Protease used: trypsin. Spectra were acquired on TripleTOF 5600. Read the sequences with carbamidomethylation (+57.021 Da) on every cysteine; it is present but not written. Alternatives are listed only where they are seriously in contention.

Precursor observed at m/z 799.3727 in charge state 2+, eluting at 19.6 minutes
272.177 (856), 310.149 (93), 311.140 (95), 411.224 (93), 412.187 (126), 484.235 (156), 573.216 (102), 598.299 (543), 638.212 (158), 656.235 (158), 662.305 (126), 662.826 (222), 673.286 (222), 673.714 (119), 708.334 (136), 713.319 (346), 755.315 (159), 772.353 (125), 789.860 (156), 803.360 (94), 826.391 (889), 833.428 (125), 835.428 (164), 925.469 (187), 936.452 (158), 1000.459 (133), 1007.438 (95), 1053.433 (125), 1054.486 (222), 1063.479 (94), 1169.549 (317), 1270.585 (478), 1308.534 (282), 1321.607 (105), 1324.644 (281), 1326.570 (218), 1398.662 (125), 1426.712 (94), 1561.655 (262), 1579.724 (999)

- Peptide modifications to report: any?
  None.

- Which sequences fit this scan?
  QAQTDEVLDNPDPR
Probability correct: 99%
Other possibilities: nothing close

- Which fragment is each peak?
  {"272.177": "y2", "310.149": "b3-H2O", "311.140": "b3-NH3", "412.187": "b4-NH3", "484.235": "y4", "598.299": "y5", "656.235": "b6-NH3", "673.286": "b6", "713.319": "y6", "755.315": "b7-NH3", "772.353": "b7", "826.391": "y7", "925.469": "y8", "1000.459": "b9", "1054.486": "y9", "1169.549": "y10", "1270.585": "y11", "1308.534": "b12-H2O", "1326.570": "b12", "1398.662": "y12"}

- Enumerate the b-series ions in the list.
  b6, b7, b9 and b12.

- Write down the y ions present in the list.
  y2, y4, y5, y6, y7, y8, y9, y10, y11 and y12.

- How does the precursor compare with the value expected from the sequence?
  Calculated m/z: 799.3763; error: -4.5 ppm.